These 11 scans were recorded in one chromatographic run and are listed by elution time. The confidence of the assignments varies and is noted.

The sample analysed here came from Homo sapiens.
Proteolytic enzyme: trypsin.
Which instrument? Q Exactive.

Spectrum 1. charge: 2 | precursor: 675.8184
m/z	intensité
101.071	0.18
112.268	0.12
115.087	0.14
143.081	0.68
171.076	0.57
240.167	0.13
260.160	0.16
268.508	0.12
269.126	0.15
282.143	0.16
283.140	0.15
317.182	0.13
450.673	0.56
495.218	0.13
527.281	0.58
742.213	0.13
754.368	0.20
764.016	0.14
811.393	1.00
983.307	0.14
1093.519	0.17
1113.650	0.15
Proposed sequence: GP(ox)SGPQGP(ox)GGPP(ox)GP(ox)K
ID confidence: moderate
Precursor neutral mass: 1349.622 Da
Ion assignments: 260.160 y2, 317.182 y3, 527.281 y5, 754.368 y8, 811.393 y9, 1093.519 y12, 171.076 b2, 143.081 a2, 283.140 internal-GPQ, 495.218 internal-P(ox)GGPP(ox)G, 101.071 imm. Q

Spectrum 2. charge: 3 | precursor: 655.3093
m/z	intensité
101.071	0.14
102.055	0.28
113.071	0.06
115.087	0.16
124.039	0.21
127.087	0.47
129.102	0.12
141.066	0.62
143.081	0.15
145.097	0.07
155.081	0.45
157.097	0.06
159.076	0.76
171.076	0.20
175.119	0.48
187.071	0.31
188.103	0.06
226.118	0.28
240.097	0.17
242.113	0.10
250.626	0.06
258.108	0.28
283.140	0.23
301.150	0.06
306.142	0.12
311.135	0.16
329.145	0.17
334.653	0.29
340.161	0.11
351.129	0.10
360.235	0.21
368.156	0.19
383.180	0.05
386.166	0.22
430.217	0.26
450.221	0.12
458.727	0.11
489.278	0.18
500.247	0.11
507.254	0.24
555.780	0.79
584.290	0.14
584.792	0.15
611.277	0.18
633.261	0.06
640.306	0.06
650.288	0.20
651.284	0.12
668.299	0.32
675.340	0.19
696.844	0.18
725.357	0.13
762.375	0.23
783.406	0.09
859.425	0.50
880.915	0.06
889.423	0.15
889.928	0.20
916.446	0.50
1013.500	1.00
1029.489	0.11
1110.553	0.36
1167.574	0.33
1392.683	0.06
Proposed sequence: GEP(ox)GSAGPQGPPGPSGEEGKR
ID confidence: moderate
Precursor neutral mass: 1962.906 Da
Ion assignments: 175.119 y1, 360.235 y3, 489.278 y4, 675.340 y6, 762.375 y7, 859.425 y8, 430.217 y8²⁺, 916.446 y9, 458.727 y9²⁺, 1013.500 y10, 507.254 y10²⁺, 1110.553 y11, 555.780 y11²⁺, 1167.574 y12, 584.290 y12²⁺, 1392.683 y14, 696.844 y14²⁺, 725.357 y15²⁺, 889.423 y19²⁺, 187.071 b2, 301.150 y5-NH3²⁺, 880.915 y19-NH3²⁺, 159.076 a2, 127.087 internal-GP-CO, 143.081 internal-P(ox)G-CO, 155.081 internal-GP, 171.076 internal-P(ox)G, 226.118 internal-PQ, 240.097 internal-P(ox)GS-H2O, 242.113 internal-GPS, 258.108 internal-P(ox)GS, 283.140 internal-GPQ, 329.145 internal-P(ox)GSA, 340.161 internal-GPQG, 386.166 internal-P(ox)GSAG, 101.071 imm. Q, 102.055 imm. E, 584.792 y12²⁺ iso1, 889.928 y19²⁺ iso1

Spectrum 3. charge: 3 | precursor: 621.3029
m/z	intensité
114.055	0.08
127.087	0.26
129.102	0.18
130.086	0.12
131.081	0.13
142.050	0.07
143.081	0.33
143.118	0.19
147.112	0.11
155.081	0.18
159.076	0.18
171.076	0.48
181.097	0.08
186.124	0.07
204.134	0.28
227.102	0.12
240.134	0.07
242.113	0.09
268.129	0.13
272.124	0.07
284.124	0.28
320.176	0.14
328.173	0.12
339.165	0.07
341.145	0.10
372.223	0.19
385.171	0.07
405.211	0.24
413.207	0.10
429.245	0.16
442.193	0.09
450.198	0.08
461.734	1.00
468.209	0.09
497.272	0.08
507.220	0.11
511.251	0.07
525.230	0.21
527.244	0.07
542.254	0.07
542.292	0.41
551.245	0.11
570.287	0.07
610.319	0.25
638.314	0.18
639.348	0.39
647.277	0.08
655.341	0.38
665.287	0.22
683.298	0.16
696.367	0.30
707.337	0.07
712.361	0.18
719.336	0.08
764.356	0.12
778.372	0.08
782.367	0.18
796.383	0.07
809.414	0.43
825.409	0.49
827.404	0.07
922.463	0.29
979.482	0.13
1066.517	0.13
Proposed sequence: TGP(ox)P(ox)GPSGISGPP(ox)GP(ox)P(ox)GPAGK
ID confidence: very weak
Other candidates: TGP(ox)P(ox)GPSGISGP(ox)P(ox)GPP(ox)GPAGK (very weak); TGP(ox)P(ox)GPSGISGP(ox)PGP(ox)P(ox)GPAGK (very weak)
These differ only in where the modification sits.
Precursor neutral mass: 1860.887 Da
Ion assignments for the first candidate: 147.112 y1, 204.134 y2, 372.223 y4, 429.245 y5, 542.292 y6, 655.341 y7, 328.173 y7²⁺, 712.361 y8, 825.409 y9, 413.207 y9²⁺, 922.463 y10, 461.734 y10²⁺, 979.482 y11, 1066.517 y12, 159.076 b2, 272.124 b3, 385.171 b4, 442.193 b5, 683.298 b8, 796.383 b9, 129.102 y1-H2O, 130.086 y1-NH3, 186.124 y2-H2O, 638.314 y7-NH3, 665.287 b8-H2O, 778.372 b9-H2O, 131.081 a2, 127.087 internal-GP-CO, 143.081 internal-GP(ox)-CO, 155.081 internal-GP, 171.076 internal-GP(ox), 227.102 internal-P(ox)P(ox), 242.113 internal-GPS, 268.129 internal-P(ox)GP, 284.124 internal-GP(ox)P(ox), 339.165 internal-P(ox)GPA, 341.145 internal-GP(ox)P(ox)G, 468.209 internal-P(ox)P(ox)GPS, 525.230 internal-P(ox)P(ox)GPSG, 551.245 internal-PP(ox)GP(ox)P(ox)G

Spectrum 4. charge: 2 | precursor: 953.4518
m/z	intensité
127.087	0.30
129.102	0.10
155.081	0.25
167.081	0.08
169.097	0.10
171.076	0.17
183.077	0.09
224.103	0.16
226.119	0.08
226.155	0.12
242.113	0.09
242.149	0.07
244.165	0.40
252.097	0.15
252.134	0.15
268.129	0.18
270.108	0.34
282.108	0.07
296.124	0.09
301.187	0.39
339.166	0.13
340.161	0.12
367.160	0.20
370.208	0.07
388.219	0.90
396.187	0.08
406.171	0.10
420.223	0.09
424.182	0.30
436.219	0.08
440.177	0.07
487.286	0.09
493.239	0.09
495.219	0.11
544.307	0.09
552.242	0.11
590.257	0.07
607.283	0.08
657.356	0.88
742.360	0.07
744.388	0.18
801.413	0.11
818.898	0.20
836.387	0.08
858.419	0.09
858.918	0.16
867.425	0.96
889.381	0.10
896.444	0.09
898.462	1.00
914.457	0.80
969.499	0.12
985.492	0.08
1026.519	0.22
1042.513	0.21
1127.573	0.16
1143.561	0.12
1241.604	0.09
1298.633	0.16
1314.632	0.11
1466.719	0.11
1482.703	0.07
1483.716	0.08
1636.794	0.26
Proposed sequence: DGPPGP(ox)AGNTGAPGSP(ox)GVSGPK
ID confidence: weak
Other candidates: DGPP(ox)GPAGNTGAPGSP(ox)GVSGPK (very weak); DGPPGPAGNTGAP(ox)GSP(ox)GVSGPK (very weak)
These differ only in where the modification sits.
Precursor neutral mass: 1904.889 Da
Ion assignments for the first candidate: 244.165 y2, 301.187 y3, 388.219 y4, 487.286 y5, 544.307 y6, 657.356 y7, 744.388 y8, 801.413 y9, 898.462 y10, 969.499 y11, 1026.519 y12, 1127.573 y13, 1241.604 y14, 1298.633 y15, 1482.703 y17, 1636.794 y19, 818.898 y19²⁺, 867.425 y20²⁺, 270.108 b3, 367.160 b4, 424.182 b5, 129.102 y1-H2O, 226.155 y2-H2O, 370.208 y4-H2O, 858.419 y20-H2O²⁺, 858.918 y20-NH3²⁺, 252.097 b3-H2O, 406.171 b5-H2O, 590.257 b7-H2O, 242.113 a3, 339.166 a4, 396.187 a5, 127.087 internal-GP-CO, 155.081 internal-GP, 169.097 internal-AP, 171.076 internal-GP(ox), 226.119 internal-GAP, 252.134 internal-GPP, 268.129 internal-PGP(ox), 436.219 internal-PPGP(ox)A, 493.239 internal-PPGP(ox)AG, 1483.716 y17 iso1

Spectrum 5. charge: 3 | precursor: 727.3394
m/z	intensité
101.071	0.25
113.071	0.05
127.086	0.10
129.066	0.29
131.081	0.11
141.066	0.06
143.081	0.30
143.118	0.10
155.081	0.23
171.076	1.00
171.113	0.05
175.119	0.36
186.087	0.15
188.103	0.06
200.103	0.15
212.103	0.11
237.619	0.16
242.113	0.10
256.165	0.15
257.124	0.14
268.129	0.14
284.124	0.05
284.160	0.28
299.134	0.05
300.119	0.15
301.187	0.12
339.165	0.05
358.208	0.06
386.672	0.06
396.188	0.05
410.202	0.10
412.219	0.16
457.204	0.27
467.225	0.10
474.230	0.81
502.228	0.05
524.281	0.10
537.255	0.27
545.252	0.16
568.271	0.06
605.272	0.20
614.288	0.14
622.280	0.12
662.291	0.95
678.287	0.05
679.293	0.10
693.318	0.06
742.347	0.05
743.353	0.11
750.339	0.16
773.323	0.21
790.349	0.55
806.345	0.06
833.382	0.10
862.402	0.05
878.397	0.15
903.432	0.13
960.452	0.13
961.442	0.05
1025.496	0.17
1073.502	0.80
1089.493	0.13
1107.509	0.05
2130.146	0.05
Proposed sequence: GAAGPP(ox)GP(ox)P(ox)GAAGTP(ox)GLQGMP(ox)GER
ID confidence: weak
Other candidates: GAAGP(ox)P(ox)GPP(ox)GAAGTP(ox)GLQGMP(ox)GER (very weak)
These differ only in where the modification sits.
Precursor neutral mass: 2178.996 Da
Ion assignments for the first candidate: 175.119 y1, 474.230 y4, 237.619 y4²⁺, 605.272 y5, 662.291 y6, 790.349 y7, 903.432 y8, 960.452 y9, 1073.502 y10, 537.255 y10²⁺, 129.066 b2, 200.103 b3, 257.124 b4, 467.225 b6, 750.339 b9, 878.397 b11, 1107.509 b14, 457.204 y4-NH3, 773.323 y7-NH3, 386.672 y7-H2O²⁺, 1089.493 b14-H2O, 101.071 a2, 127.086 internal-GP-CO, 143.081 internal-AA, 143.118 internal-GL-CO, 155.081 internal-GP, 171.076 internal-P(ox)G, 171.113 internal-GL, 186.087 internal-QG, 242.113 internal-P(ox)GA, 268.129 internal-GPP(ox), 284.124 internal-P(ox)GP(ox), 284.160 internal-P(ox)GL, 300.119 internal-P(ox)GE, 339.165 internal-AGPP(ox), 412.219 internal-P(ox)GLQ

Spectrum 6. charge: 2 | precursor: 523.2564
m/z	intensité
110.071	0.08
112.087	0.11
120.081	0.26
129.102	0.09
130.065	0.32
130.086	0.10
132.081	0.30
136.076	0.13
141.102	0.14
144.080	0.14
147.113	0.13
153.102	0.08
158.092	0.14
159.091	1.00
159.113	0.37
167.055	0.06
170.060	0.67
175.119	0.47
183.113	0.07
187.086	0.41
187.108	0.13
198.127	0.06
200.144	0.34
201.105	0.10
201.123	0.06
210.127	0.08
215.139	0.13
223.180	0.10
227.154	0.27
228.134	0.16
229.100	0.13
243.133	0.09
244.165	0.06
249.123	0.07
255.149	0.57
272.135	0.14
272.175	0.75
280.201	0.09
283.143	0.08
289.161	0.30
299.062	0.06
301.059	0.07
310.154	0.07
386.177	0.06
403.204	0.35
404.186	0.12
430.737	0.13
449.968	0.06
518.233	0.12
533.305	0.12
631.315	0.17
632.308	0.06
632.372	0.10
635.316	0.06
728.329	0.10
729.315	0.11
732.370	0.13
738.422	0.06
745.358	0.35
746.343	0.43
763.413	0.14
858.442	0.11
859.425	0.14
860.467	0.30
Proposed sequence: WIN(deam)LDNNR
ID confidence: very strong
Molecular formula: C45H68N14O15
Monoisotopic mass: 1044.4989 Da
Intensity explained: 36%
Protein's organism: Homo sapiens
Precursor neutral mass: 1044.498 Da
Ion assignments: 175.119 y1, 289.161 y2, 403.204 y3, 518.233 y4, 631.315 y5, 746.343 y6, 859.425 y7, 158.092 y1-NH3, 272.135 y2-NH3, 386.177 y3-NH3, 728.329 y6-H2O, 729.315 y6-NH3, 272.175 a2, 112.087 imm. R-NH3, 159.091 imm. W

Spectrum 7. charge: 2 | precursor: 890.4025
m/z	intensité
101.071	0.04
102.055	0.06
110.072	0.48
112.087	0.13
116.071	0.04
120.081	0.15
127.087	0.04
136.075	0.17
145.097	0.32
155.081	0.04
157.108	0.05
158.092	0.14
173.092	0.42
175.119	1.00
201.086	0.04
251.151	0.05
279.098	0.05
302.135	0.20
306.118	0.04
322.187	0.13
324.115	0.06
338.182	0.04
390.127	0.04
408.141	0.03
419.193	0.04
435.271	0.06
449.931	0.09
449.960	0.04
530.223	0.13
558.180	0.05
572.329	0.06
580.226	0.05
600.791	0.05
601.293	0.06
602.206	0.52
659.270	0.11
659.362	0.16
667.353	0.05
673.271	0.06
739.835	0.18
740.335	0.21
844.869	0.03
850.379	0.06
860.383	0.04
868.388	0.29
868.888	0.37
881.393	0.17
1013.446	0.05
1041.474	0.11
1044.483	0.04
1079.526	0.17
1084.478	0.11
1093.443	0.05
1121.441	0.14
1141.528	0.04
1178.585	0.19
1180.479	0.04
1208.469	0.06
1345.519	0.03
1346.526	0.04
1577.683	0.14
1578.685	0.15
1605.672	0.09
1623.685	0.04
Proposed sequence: TAEYDVAYGESHLFR and a sodium ion in place of a proton (+21.982 Da), position not fixed by the fragments
ID confidence: strong
Protein's organism: Homo sapiens
Precursor neutral mass: 1778.790 Da
Ion assignments: 175.119 y1, 322.187 y2, 435.271 y3, 572.329 y4, 659.362 y5, 1079.526 y9, 1178.585 y10, 739.835 y12²⁺, 173.092 b2, 302.135 b3, 602.206 b5, 1121.441 b10, 1208.469 b11, 1345.519 b12, 673.271 b12²⁺, 1605.672 b14, 157.108 y1-H2O, 158.092 y1-NH3, 155.081 b2-H2O, 145.097 a2, 1093.443 a10, 1180.479 a11, 1577.683 a14, 881.393 precursor-H2O²⁺, 201.086 internal-AE, 251.151 internal-HL, 338.182 internal-SHL, 102.055 imm. E, 110.072 imm. H, 112.087 imm. R-NH3, 120.081 imm. F, 136.075 imm. Y, 740.335 y12²⁺ iso1, 1346.526 b12 iso1, 1578.685 a14 iso1

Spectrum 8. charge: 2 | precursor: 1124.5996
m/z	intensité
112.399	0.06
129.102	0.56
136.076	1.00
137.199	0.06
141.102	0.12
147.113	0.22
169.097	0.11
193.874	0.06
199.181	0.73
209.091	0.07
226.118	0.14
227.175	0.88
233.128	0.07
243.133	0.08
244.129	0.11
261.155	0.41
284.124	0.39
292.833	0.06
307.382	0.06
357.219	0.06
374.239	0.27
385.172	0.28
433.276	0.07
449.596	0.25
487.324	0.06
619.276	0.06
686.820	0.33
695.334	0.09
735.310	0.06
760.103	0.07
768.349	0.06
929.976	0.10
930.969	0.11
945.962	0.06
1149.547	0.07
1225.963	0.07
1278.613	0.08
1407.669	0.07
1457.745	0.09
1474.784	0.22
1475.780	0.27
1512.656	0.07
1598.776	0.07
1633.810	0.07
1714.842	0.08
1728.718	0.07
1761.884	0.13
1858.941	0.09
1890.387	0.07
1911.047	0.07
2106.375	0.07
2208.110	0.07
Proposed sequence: LLYPADTPVGNDQLLEILNK + a sodium ion in place of a proton (+21.982 Da) (site open)
ID confidence: weak
Precursor neutral mass: 2247.185 Da
Ion assignments: 147.113 y1, 261.155 y2, 374.239 y3, 487.324 y4, 1474.784 y13, 1858.941 y17, 929.976 y17²⁺, 227.175 b2, 1761.884 b16, 129.102 y1-H2O, 244.129 y2-NH3, 1457.745 y13-NH3, 199.181 a2, 141.102 internal-PA-CO, 169.097 internal-PA, 243.133 internal-LE, 284.124 internal-PAD, 385.172 internal-PADT, 136.076 imm. Y, 1475.780 y13 iso1

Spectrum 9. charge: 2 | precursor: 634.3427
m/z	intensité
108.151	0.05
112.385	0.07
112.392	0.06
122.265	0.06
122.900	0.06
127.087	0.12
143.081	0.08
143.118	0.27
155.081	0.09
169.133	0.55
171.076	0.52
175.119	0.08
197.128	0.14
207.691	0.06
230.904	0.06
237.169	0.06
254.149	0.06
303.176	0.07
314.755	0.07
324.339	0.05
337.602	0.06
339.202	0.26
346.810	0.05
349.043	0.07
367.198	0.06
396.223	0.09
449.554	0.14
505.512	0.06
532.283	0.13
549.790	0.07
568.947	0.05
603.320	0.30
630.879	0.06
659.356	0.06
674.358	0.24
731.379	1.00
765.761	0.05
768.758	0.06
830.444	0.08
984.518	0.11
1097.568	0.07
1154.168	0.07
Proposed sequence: GIP(ox)GPVGAAGATGAR
ID confidence: moderate
Precursor neutral mass: 1266.671 Da
Ion assignments: 175.119 y1, 303.176 y3, 532.283 y6, 603.320 y7, 674.358 y8, 731.379 y9, 830.444 y10, 984.518 y12, 1097.568 y13, 143.118 a2, 127.087 internal-GP-CO, 143.081 internal-AA, 155.081 internal-GP, 169.133 internal-PV-CO, 171.076 internal-P(ox)G, 197.128 internal-PV, 254.149 internal-GPV, 367.198 internal-P(ox)GPV, 396.223 internal-PVGAA

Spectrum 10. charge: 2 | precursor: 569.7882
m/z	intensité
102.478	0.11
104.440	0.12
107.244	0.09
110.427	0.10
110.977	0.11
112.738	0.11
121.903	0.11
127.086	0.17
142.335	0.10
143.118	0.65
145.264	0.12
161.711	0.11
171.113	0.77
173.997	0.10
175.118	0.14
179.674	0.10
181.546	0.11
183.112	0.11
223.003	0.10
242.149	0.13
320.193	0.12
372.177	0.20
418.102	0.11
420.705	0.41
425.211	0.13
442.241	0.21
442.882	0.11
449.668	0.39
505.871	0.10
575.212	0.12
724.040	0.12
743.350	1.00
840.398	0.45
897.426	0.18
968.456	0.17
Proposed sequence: GLAGPP(ox)GMP(ox)GPR
ID confidence: moderate
Other candidates: GLAGPPGM(ox)P(ox)GPR (very weak)
These differ only in where the modification sits.
Precursor neutral mass: 1137.562 Da
Ion assignments for the first candidate: 175.118 y1, 442.241 y4, 743.350 y7, 372.177 y7²⁺, 840.398 y8, 420.705 y8²⁺, 897.426 y9, 968.456 y10, 171.113 b2, 242.149 b3, 425.211 y4-NH3, 143.118 a2

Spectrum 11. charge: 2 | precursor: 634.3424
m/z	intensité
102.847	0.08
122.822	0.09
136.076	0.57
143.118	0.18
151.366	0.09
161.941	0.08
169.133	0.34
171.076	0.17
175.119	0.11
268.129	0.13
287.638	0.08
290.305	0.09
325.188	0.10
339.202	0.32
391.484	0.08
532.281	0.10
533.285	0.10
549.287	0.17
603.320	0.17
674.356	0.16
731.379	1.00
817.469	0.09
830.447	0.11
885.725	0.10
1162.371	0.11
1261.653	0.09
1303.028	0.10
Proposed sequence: GIP(ox)GPVGAAGATGAR
ID confidence: weak
Other candidates: GIPGP(ox)VGAAGATGAR (very weak)
These differ only in where the modification sits.
Precursor neutral mass: 1266.670 Da
Ion assignments for the first candidate: 175.119 y1, 532.281 y6, 603.320 y7, 674.356 y8, 731.379 y9, 830.447 y10, 549.287 y13²⁺, 143.118 a2, 171.076 internal-P(ox)G, 268.129 internal-P(ox)GP, 325.188 internal-PVGA